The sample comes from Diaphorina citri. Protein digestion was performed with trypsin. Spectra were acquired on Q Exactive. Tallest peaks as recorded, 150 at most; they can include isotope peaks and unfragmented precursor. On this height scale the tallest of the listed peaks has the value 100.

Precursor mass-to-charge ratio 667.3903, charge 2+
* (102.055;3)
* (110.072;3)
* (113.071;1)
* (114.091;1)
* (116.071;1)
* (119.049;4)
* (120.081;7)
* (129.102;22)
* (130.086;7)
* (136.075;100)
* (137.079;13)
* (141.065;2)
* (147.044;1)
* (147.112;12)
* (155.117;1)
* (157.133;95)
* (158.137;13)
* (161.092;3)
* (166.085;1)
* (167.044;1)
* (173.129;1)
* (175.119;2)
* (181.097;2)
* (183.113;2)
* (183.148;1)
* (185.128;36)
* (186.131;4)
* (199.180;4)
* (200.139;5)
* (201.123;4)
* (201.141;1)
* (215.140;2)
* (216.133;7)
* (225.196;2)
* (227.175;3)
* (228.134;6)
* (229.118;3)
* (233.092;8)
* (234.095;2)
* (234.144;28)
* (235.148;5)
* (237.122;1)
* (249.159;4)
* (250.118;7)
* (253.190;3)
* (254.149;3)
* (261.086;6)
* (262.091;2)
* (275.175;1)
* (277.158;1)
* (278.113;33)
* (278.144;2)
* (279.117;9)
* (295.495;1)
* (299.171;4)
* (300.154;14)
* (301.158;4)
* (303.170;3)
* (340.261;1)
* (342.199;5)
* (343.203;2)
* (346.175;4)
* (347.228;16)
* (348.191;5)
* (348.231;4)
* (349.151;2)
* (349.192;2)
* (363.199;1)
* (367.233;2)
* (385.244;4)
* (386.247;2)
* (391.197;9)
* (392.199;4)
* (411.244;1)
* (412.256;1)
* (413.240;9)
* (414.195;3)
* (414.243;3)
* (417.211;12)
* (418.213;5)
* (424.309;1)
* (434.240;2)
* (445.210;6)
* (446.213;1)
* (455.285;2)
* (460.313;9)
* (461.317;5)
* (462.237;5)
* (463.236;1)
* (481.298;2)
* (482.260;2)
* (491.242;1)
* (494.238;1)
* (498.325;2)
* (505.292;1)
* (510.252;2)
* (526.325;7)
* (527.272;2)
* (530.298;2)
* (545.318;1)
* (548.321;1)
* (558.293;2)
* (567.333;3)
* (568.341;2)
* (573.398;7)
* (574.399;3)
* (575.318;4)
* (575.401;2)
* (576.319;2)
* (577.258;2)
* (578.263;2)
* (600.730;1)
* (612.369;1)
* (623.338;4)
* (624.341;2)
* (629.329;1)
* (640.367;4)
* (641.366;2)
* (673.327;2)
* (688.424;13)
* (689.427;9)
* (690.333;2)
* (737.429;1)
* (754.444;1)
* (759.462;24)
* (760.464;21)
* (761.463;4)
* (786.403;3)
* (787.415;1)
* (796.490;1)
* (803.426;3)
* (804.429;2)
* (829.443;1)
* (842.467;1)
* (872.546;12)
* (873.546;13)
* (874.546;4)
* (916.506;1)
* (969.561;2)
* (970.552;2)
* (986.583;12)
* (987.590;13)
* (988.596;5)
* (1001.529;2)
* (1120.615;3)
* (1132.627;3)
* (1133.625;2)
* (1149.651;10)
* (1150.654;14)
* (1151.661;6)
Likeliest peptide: AIYNLADLLISK [0.99]
PTMs: none | Formula: C62H104N14O18 | Backbone bonds with an ion: 10 of 11 | Precursor neutral mass: 1332.766 Da
Peak assignments:
y1-H2O	129.102
y1-NH3	130.086
imm. Y	136.075
imm. Y iso1	137.079
y1	147.112
a2	157.133
a2 iso1	158.137
internal IS-CO	173.129
internal IS-H2O	183.113
b2	185.128
b2 iso1	186.131
internal LL-CO	199.180
internal NL-CO	200.139
internal IS	201.123
internal NL-CO iso1	201.141
y2-H2O	216.133
internal LL	227.175
internal NL	228.134
internal DL	229.118
y2	234.144
y2 iso1	235.148
internal YN-CO	250.118
internal YN	278.113
internal YN iso1	279.117
internal NLA	299.171
internal LAD	300.154
internal LAD iso1	301.158
internal LLI	340.261
internal DLL	342.199
internal DLL iso1	343.203
y3	347.228
b3	348.191
y3 iso1	348.231
b3 iso1	349.192
internal IYN	391.197
internal IYN iso1	392.199
internal LADL	413.240
internal NLAD	414.195
internal LADL iso1	414.243
a4	434.240
b4-NH3	445.210
b4-NH3 iso1	446.213
internal DLLI	455.285
y4	460.313
y4 iso1	461.317
b4	462.237
b5-NH3	558.293
y5	573.398
y5 iso1	574.399
b5	575.318
y5 iso2	575.401
b5 iso1	576.319
b6-NH3	629.329
y6	688.424
y6 iso1	689.427
y7	759.462
y7 iso1	760.464
y7 iso2	761.463
y8	872.546
y8 iso1	873.546
y8 iso2	874.546
y9-NH3	969.561
y9	986.583
y9 iso1	987.590
y9 iso2	988.596
y10-NH3	1132.627
y10-NH3 iso1	1133.625
y10	1149.651
y10 iso1	1150.654
y10 iso2	1151.661